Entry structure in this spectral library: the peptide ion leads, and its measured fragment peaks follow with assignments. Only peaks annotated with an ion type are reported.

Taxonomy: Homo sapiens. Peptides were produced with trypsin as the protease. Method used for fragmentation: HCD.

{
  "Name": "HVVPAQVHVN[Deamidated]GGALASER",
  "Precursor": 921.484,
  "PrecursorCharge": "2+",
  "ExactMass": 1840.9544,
  "ms2": [[110.070,175,"Imm-H"],[175.119,108,"y(1)"],[209.139,440,"a(2)"],[237.134,720,"b(2)"],[268.164,25,"internal-VPA"],[297.155,239,"internal-PAQ"],[318.192,971,"b(3)-18"],[336.202,626,"b(3)"],[374.167,30,"y(3)-17"],[391.191,31,"y(3)"],[396.223,161,"internal-VPAQ"],[462.228,31,"y(4)"],[504.292,27,"b(5)"],[533.282,172,"internal-PAQVH"],[556.277,90,"y(11)^2"],[575.313,30,"y(5)"],[604.357,52,"a(6)"],[632.350,267,"b(6)"],[669.840,20,"y(13)^2"],[703.371,26,"y(7)"],[703.424,35,"a(7)"],[705.360,50,"y(14)^2"],[731.418,115,"b(7)"],[745.378,35,"y(15)-17^2"],[753.884,295,"y(15)^2"],[760.393,1000,"y(8)"],[803.418,181,"y(16)^2"],[857.407,29,"y(9)-18"],[858.395,29,"y(9)-17"],[868.474,44,"b(8)"],[875.419,531,"y(9)"],[967.540,36,"b(9)"],[974.486,251,"y(10)"],[1082.570,37,"b(10)"],[1111.545,366,"y(11)"],[1210.615,162,"y(12)"],[1320.661,19,"y(13)-18"],[1409.720,76,"y(14)"],[1489.725,60,"y(15)-17"],[1506.762,809,"y(15)"],[1605.827,182,"y(16)"]]
}
Match confidence: 99%

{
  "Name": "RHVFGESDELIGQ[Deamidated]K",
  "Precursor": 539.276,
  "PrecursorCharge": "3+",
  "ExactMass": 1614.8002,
  "ms2": [[102.055,288,"Imm-E"],[110.072,210,"Imm-H"],[120.081,1000,"Imm-F"],[129.103,182,"y(1)-18"],[130.086,88,"y(1)-17"],[147.113,171,"y(1)"],[187.072,134,"internal-GE"],[197.123,71,"b(3)^2"],[203.066,85,"internal-SD"],[245.076,105,"internal-DE"],[276.156,83,"y(2)"],[294.168,352,"b(2)"],[299.167,68,"b(5)^2"],[332.107,93,"internal-ESD"],[333.177,376,"y(3)"],[358.162,59,"internal-DEL"],[363.689,123,"b(6)^2"],[365.241,170,"a(3)"],[393.236,525,"b(3)"],[407.203,58,"b(7)^2"],[446.260,255,"y(4)"],[464.717,96,"b(8)^2"],[529.235,61,"b(9)^2"],[559.344,167,"y(5)"],[597.326,153,"b(5)"],[688.386,107,"y(6)"],[698.370,60,"a(6)"],[726.367,167,"b(6)"],[803.411,114,"y(7)"],[890.446,168,"y(8)"],[928.419,101,"b(8)"],[1057.460,73,"b(9)"],[1058.488,91,"y(10)-18"],[1076.513,183,"y(10)"]]
}
Match confidence: 99%

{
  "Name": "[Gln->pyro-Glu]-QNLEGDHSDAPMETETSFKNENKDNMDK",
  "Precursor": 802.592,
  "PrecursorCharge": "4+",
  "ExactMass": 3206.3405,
  "ms2": [[129.102,354,"y(1)-18"],[130.086,124,"y(1)-17"],[147.113,218,"y(1)"],[226.082,74,"b(2)"],[262.139,149,"y(2)"],[311.170,134,"a(3)"],[339.166,151,"b(3)"],[358.143,160,"internal-PME"],[393.178,96,"y(3)"],[507.223,177,"y(4)"],[622.250,154,"y(5)"],[785.861,247,"y(13)^2"],[850.379,92,"y(14)^2"],[900.909,128,"y(15)^2"],[961.362,90,"b(9)-18"],[965.431,116,"y(16)^2"],[979.375,445,"b(9)"],[1022.425,144,"y(17)-17^2"],[1030.944,116,"y(17)^2"],[1032.391,93,"b(10)-18"],[1050.411,1000,"b(10)"],[1090.454,173,"y(9)-17"],[1107.471,258,"y(9)"],[1163.487,74,"b(21)-18^2"],[1235.554,108,"y(10)"],[1278.504,136,"b(12)"]]
}
Match confidence: 99%

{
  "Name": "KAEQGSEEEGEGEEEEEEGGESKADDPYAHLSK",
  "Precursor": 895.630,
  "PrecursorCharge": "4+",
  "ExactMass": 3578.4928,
  "ms2": [[129.102,218,"y(1)-18"],[159.077,200,"internal-EG-28"],[169.061,120,"internal-EG-18"],[187.071,621,"internal-EG"],[231.098,178,"internal-EE-28"],[234.145,155,"y(2)"],[241.082,487,"internal-EE-18"],[244.094,172,"internal-GEG"],[259.092,548,"internal-EE"],[298.104,169,"internal-EEG-18"],[316.114,305,"internal-EEG"],[329.182,111,"b(3)"],[347.230,226,"y(3)"],[370.125,239,"internal-EEE-18"],[388.136,220,"internal-EEE"],[484.287,370,"y(4)"],[514.262,118,"b(5)"],[555.325,146,"y(5)"],[601.293,214,"b(6)"],[718.387,114,"y(6)"],[730.337,302,"b(7)"],[787.877,315,"y(15)^2"],[815.440,1000,"y(7)"],[852.390,174,"y(16)^2"],[859.376,493,"b(8)"],[908.403,115,"y(17)-17^2"],[916.914,251,"y(17)^2"],[930.457,131,"y(8)"],[981.431,154,"y(18)^2"],[988.422,409,"b(9)"],[1045.425,264,"b(10)"],[1045.950,153,"y(19)^2"],[1046.444,279,"y(19)^2 iso1"],[1101.464,131,"y(20)-18^2"],[1110.472,169,"y(20)^2"],[1116.529,353,"y(10)"],[1157.451,144,"b(11)-17"],[1174.484,336,"b(11)"],[1203.499,183,"y(22)^2"],[1231.499,190,"b(12)"],[1360.534,162,"b(13)"]]
}
Match confidence: 99%